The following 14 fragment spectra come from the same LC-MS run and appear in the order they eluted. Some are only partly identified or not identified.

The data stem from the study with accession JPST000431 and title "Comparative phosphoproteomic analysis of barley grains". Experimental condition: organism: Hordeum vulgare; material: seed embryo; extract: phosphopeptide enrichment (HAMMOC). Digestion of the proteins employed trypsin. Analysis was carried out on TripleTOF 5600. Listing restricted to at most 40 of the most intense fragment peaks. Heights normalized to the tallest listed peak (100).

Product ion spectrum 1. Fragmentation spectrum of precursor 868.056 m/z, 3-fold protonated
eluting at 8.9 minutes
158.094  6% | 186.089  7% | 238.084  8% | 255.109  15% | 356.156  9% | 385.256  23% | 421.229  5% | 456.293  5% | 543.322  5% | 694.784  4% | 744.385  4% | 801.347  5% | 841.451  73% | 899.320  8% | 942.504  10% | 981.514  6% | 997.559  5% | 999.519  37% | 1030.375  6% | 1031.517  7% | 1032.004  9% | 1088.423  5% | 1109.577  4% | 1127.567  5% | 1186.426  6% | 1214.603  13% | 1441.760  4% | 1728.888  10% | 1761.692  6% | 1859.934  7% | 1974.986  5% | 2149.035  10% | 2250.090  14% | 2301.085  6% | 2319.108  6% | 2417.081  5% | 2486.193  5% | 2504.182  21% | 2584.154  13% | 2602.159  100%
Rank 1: RNAS(ph)TSSDMSSLASQGTPSNSAPLR, probability 0.30; else RNASTS(ph)SDMSSLASQGTPSNSAPLR, probability 0.25; else RNASTSS(ph)DMSSLASQGTPSNSAPLR, probability 0.15; else RNAST(ph)SSDMSSLASQGTPSNSAPLR, probability 0.15
Too few site-determining ions to place the modification firmly.
Peak identities, taking the likeliest candidate: y1-NH3 (158.094), internal NA (186.089), y3 (385.256), y8++ (421.229), y4 (456.293), y5 (543.322), b13++ (694.784), b8-H3PO4 (801.347), y8 (841.451), b8 (899.320), y9 (942.504), y10-H2O (981.514), y10 (999.519), b9 (1030.375), y11-H2O (1109.577), y11 (1127.567), b11-H2O (1186.426), y12 (1214.603), b17 (1761.692), parent (2602.159)

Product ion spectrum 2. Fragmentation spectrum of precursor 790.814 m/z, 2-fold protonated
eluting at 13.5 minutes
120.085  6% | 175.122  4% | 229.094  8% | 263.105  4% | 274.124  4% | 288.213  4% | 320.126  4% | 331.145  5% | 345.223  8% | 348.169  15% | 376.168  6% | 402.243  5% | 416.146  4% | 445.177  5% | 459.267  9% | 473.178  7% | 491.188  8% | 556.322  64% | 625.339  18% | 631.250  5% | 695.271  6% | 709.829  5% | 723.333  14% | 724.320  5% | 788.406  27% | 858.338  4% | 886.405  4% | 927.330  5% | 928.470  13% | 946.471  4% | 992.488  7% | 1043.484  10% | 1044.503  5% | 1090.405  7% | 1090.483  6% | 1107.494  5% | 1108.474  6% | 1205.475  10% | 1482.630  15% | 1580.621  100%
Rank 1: GGGGFDGM(ox)YS(ph)PGGGLR, probability 0.99
Peak identities: y1 (175.122), b4 (229.094), internal FD (263.105), internal GFD (320.126), y3 (345.223), a5 (348.169), b5 (376.168), y4 (402.243), y5 (459.267), b6-H2O (473.178), b6 (491.188), y6 (556.322), y7-H3PO4 (625.339), b8-CH4SO (631.250), y8-H3PO4 (788.406), b10-H3PO4 (927.330), y11-H3PO4 (1107.494), y11 (1205.475), parent (1580.621)

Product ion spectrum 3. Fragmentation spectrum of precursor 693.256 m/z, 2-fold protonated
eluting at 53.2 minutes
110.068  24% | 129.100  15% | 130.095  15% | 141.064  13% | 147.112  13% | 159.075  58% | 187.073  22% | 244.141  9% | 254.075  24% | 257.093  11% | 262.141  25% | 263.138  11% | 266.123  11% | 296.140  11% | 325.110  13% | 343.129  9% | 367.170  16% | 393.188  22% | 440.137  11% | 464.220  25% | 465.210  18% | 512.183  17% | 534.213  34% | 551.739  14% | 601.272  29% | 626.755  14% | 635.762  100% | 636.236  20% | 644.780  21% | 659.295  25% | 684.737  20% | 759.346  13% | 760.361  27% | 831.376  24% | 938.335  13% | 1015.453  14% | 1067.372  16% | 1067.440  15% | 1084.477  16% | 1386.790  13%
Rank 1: DASS(ph)DATGHAMDK, probability 0.80; else DAS(ph)SDATGHAMDK, probability 0.20
Too few site-determining ions to place the modification firmly.
Peak identities, taking the likeliest candidate: y1 (147.112), a2 (159.075), b2 (187.073), y2 (262.141), internal GHA (266.123), b4-H3PO4 (343.129), y4 (464.220), y5 (601.272), parent-NH3++ (684.737), y7 (759.346)

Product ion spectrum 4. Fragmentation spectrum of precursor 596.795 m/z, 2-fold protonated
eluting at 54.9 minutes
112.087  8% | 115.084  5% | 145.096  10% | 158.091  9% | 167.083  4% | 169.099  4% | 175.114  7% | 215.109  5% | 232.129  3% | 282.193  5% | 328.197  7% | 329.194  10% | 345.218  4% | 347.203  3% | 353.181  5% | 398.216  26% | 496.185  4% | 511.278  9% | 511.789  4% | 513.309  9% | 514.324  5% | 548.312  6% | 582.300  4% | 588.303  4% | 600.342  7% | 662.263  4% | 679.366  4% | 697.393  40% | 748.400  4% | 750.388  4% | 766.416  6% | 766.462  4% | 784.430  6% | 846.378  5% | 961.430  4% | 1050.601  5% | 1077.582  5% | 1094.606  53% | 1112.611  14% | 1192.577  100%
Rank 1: TARS(ph)PSPALGR, probability 0.99
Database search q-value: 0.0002
Peak identities: Imm-R-NH3 (112.087), a2 (145.096), y1-NH3 (158.091), y1 (175.114), y2-NH3 (215.109), y3-NH3 (328.197), b3 (329.194), y3 (345.218), internal PSPA (353.181), b4-H3PO4 (398.216), b4 (496.185), y5 (513.309), b6-H3PO4 (582.300), y6 (600.342), b6-H2O (662.263), y7 (697.393), b8-H3PO4 (750.388), y8-H3PO4 (766.416), y8-H2O (846.378), b9 (961.430), parent (1192.577)

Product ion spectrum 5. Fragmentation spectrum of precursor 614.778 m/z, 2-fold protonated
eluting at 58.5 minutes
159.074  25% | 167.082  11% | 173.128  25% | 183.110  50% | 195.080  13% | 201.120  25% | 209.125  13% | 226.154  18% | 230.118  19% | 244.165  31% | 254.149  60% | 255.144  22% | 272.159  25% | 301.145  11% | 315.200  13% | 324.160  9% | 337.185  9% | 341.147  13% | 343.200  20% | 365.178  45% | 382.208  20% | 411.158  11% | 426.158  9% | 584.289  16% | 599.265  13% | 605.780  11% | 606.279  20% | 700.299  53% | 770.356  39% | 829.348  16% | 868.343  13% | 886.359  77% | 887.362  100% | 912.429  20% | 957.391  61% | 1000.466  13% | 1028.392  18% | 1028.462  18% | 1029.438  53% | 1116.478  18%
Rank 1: LSAAGETTSS(ph)PK, probability 0.90; else LSAAGETTS(ph)SPK, probability 0.05
Too few site-determining ions to place the modification firmly.
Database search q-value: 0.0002
Peak identities, taking the likeliest candidate: a2 (173.128), b2-H2O (183.110), b2 (201.120), y2-H2O (226.154), y2 (244.165), b3-H2O (254.149), b3 (272.159), a4 (315.200), b4 (343.200), b5-H2O (382.208), y3 (411.158), parent-H2O++ (605.780), y6 (700.299), y7 (829.348), y8-H2O (868.343), y8 (886.359), y9 (957.391)

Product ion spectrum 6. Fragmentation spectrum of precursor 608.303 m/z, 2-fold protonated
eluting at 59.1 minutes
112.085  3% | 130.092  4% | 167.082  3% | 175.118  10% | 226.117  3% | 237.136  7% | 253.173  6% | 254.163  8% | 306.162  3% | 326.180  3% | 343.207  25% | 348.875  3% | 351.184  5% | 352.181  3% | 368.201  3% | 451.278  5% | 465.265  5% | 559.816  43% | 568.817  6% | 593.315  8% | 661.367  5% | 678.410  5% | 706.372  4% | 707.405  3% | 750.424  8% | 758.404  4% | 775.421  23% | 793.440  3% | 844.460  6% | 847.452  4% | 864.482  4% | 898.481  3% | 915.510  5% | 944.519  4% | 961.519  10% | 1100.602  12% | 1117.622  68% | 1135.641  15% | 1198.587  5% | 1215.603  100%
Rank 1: RPNPQLS(ph)PAR, probability 0.99
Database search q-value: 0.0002
Peak identities: y1 (175.118), b2-NH3 (237.136), b2 (254.163), y3-NH3 (326.180), y3 (343.207), b3-NH3 (351.184), b3 (368.201), b4 (465.265), b5 (593.315), y7-H3PO4 (750.424), b7-H3PO4 (775.421), y8-H3PO4 (864.482), y9-H3PO4 (961.519), parent (1215.603)

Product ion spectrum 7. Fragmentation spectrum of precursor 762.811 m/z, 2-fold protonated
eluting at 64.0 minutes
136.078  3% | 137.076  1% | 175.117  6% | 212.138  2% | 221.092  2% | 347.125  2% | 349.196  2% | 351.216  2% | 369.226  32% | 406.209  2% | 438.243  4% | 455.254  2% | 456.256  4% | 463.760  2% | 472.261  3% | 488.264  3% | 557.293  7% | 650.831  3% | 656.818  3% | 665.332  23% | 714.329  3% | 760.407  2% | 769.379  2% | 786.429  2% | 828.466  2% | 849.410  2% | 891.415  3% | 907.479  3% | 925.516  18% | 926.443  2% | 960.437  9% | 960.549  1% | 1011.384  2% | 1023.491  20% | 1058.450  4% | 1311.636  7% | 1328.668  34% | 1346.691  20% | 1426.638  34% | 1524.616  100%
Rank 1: GYGGS(ph)PPHRS(ph)PPR, probability 0.98
Peak identities: Imm-Y (136.078), y1 (175.117), b2 (221.092), y3-H2O (351.216), y3 (369.226), y4-H3PO4 (438.243), y7-H3PO4 (828.466), b9-H3PO4 (891.415), y8-H3PO4 (925.516), y7 (926.443), y8 (1023.491), parent (1524.616)

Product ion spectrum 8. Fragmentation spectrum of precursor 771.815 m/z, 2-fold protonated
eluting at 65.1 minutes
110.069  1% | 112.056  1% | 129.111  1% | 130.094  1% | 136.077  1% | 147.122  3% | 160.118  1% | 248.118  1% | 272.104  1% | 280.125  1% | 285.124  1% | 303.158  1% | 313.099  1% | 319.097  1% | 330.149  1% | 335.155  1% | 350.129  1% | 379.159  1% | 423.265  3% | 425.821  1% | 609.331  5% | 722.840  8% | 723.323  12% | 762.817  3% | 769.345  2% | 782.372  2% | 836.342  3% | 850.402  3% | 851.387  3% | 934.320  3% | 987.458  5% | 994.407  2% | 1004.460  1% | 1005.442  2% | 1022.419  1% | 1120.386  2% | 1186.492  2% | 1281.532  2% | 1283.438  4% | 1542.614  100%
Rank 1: GANSGAHS(ph)GDGEYLK, probability 0.85; else other, probability 0.15
Peak identities: Imm-H (110.069), Imm-Y (136.077), b4 (330.149), y3 (423.265), y5 (609.331), parent-H3PO4++ (722.840), parent-H2O++ (762.817), b10-H3PO4 (836.342), y8-H3PO4 (850.402), b10 (934.320), y9-H3PO4 (987.458), b12-H3PO4 (1022.419), b12 (1120.386), b13 (1283.438)

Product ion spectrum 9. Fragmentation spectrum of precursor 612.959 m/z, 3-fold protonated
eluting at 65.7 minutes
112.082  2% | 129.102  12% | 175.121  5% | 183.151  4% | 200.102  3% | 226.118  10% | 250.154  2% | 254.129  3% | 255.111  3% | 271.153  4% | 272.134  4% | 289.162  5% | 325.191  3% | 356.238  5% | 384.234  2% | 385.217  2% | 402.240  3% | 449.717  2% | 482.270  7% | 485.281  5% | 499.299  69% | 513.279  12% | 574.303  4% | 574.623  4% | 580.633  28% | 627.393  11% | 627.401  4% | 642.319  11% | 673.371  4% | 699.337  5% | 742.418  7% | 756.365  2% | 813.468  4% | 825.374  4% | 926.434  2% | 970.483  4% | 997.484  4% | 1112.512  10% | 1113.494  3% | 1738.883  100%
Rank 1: RNLEEGGS(ph)TADKPINR, probability 0.70; else RNLEEGGST(ph)ADKPINR, probability 0.20; else RNLEEGGS(ph)TADKPLNR, probability 0.10
Peak identities, taking the likeliest candidate: y1 (175.121), y4++ (250.154), b2-NH3 (254.129), b2 (271.153), y2-NH3 (272.134), y2 (289.162), a3 (356.238), b3 (384.234), y3-NH3 (385.217), y3 (402.240), y4-NH3 (482.270), a4 (485.281), y4 (499.299), b4 (513.279), y5 (627.393), b5 (642.319), b6 (699.337), y6 (742.418), b7 (756.365), y7 (813.468), b8-H3PO4 (825.374), b9-H3PO4 (926.434), b10-H3PO4 (997.484), b11-H3PO4 (1112.512)

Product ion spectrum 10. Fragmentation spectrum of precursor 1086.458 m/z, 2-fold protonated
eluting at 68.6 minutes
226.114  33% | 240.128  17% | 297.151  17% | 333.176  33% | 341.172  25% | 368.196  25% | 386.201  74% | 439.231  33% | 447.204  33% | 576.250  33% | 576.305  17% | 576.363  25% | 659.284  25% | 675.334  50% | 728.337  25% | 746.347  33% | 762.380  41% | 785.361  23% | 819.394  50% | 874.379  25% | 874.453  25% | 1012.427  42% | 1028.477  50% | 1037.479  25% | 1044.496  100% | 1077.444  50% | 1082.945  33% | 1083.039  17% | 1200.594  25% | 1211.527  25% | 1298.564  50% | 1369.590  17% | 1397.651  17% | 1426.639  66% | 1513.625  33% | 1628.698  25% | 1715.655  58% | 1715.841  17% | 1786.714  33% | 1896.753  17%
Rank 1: ATAAAASDSGASS(ph)PQGSVEGGGEK, probability 0.75; else ATAAAASDSGAS(ph)SPQGSVEGGGEK, probability 0.10
Too few site-determining ions to place the modification firmly.
Peak identities, taking the likeliest candidate: b4-H2O (297.151), y3 (333.176), b5-H2O (368.196), b5 (386.201), b6-H2O (439.231), y7 (675.334), y9 (819.394), b11 (874.379), parent-H3PO4++ (1037.479), y11 (1044.496), parent-H2O++ (1077.444), y14 (1369.590), y16 (1513.625), y18 (1715.655), y19 (1786.714), b22 (1896.753)

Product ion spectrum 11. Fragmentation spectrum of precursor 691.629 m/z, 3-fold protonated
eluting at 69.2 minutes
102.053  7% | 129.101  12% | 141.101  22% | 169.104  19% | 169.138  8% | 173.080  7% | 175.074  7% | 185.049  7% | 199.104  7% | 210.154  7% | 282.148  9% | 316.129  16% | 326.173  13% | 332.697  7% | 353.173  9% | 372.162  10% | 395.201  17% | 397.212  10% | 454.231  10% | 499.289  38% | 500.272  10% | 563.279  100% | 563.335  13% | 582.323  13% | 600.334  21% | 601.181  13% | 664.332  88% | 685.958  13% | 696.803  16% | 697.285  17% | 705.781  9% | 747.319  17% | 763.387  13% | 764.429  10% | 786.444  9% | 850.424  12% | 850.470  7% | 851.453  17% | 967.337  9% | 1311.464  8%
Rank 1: APVEKDS(ph)DGEDSVTPAM(ox)TK, probability 0.85; else other, probability 0.15
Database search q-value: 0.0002
Peak identities: y1-H2O (129.101), a2 (141.101), y5++ (282.148), y3 (395.201), b4 (397.212), y5-CH4SO (499.289), y5 (563.279), y6-CH4SO (600.334), y6 (664.332), parent-NH3+++ (685.958), y7 (763.387), y8 (850.424)

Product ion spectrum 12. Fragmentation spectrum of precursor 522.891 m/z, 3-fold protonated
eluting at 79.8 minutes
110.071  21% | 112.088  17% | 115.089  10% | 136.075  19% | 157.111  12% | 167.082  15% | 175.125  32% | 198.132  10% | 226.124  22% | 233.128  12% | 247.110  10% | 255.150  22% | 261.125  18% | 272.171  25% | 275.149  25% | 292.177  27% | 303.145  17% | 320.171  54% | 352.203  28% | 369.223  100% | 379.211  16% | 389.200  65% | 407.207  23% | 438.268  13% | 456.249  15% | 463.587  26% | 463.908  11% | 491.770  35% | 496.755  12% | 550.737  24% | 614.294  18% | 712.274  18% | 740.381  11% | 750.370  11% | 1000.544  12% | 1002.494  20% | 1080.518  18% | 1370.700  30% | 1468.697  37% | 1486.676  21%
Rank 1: RYS(ph)PQYRS(ph)PPR, probability 0.95
Peak identities: Imm-Y (136.075), y2 (272.171), a2 (292.177), b2-NH3 (303.145), b2 (320.171), y3-NH3 (352.203), y3 (369.223), y6-H3PO4++ (379.211), y8-H3PO4++ (491.770), b8-H3PO4++ (550.737), b5-H3PO4 (614.294), b5 (712.274)

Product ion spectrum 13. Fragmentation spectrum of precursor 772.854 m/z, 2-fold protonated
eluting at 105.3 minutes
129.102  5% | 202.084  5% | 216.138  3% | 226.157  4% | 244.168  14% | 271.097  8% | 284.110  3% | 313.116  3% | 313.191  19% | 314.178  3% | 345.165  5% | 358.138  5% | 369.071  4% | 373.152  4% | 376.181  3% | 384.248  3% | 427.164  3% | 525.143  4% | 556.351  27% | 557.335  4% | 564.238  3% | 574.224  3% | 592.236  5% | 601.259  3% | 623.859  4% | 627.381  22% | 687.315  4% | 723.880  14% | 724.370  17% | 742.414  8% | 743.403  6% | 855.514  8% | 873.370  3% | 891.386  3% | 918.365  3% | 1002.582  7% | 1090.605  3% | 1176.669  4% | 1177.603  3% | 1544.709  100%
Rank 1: SNSS(ph)SFLDAPSKPK, probability 0.40; else SNS(ph)SSFLDAPSKPK, probability 0.35; else SNSSS(ph)FLDAPSKPK, probability 0.20
Too few site-determining ions to place the modification firmly.
Peak identities, taking the likeliest candidate: y1-H2O (129.102), b2 (202.084), y2-H2O (226.157), y2 (244.168), internal PSK (313.191), b4-H3PO4 (358.138), b5-H2O (525.143), y5 (556.351), b6-H3PO4 (592.236), y6 (627.381), parent-H3PO4++ (723.880), y7 (742.414), y8 (855.514), b9-H3PO4 (891.386), y9 (1002.582), parent (1544.709)

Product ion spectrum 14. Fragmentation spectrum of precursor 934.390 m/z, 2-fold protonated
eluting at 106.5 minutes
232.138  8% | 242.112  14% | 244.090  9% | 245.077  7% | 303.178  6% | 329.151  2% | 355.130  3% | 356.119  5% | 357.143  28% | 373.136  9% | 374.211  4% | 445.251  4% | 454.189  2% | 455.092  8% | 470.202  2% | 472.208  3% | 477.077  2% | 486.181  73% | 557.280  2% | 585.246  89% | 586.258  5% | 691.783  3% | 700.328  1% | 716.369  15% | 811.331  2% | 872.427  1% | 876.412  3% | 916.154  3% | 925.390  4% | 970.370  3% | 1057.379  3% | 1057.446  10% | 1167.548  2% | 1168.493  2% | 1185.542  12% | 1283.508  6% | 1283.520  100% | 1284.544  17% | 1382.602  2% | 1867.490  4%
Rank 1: (ac)-AQDEVPESSS(ph)PSSAAAGR, probability 0.70; else (ac)-AQDEVPESS(ph)SPSSAAAGR, probability 0.20; else (ac)-AQDEVPES(ph)SSPSSAAAGR, probability 0.10
Too few site-determining ions to place the modification firmly.
Peak identities, taking the likeliest candidate: y2 (232.138), b2 (242.112), internal QD (244.090), internal DE (245.077), y3 (303.178), a3 (329.151), b3 (357.143), internal QDE (373.136), y4 (374.211), y5 (445.251), b4 (486.181), b5 (585.246), y8 (716.369), b7 (811.331), y10-H3PO4 (872.427), parent-H2O++ (925.390), y11 (1057.446), y13-H3PO4 (1185.542), y13 (1283.520), y14 (1382.602)